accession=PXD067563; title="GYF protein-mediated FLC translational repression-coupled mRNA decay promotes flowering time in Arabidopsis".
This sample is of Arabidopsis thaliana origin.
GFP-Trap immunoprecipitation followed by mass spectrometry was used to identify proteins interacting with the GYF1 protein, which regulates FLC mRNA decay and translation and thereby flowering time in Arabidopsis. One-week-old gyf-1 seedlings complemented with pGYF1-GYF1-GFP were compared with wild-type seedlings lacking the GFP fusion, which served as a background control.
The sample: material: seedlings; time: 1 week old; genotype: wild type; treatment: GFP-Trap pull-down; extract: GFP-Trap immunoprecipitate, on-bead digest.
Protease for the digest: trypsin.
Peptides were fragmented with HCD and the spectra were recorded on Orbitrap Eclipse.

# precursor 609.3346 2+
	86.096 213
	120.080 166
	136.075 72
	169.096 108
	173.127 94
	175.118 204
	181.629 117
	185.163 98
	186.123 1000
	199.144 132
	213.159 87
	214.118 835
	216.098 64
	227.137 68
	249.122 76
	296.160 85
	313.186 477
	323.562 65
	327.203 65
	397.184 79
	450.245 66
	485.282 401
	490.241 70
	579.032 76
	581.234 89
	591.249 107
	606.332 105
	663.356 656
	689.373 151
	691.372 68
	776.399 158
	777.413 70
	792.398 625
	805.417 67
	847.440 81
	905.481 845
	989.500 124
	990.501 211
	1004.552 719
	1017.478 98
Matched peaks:
m/z 175.118: y1 +R
m/z 450.245: y4 +AFG
m/z 606.332: y6 +GV
m/z 663.356: y7 +G
m/z 792.398: y8 +E
m/z 905.481: y9 +L
m/z 1004.552: y10 +V
m/z 214.118: b2 +NV
m/z 313.186: b3 +V
m/z 296.160: b3-17
m/z 186.123: a2
m/z 185.163: internal VL-28
m/z 199.144: internal VV
m/z 213.159: internal VL
m/z 86.096: L/I immonium
m/z 120.080: F immonium
Peptide call: NVVLEGGVAFGR
Confidence in the match: confident
Calculated monoisotopic mass: 1216.6564 Da; Precursor error: -1.5 ppm; Explained intensity: 71%; Bond coverage: 7 of 11; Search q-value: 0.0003; Protein match: Indole glucosinolate O-methyltransferase 5 (IGMT5, Q9SRD4); Protein positions: 147-158; Organism: Arabidopsis thaliana; Order taken from the database: N1-V2, G7-V8, A9-G11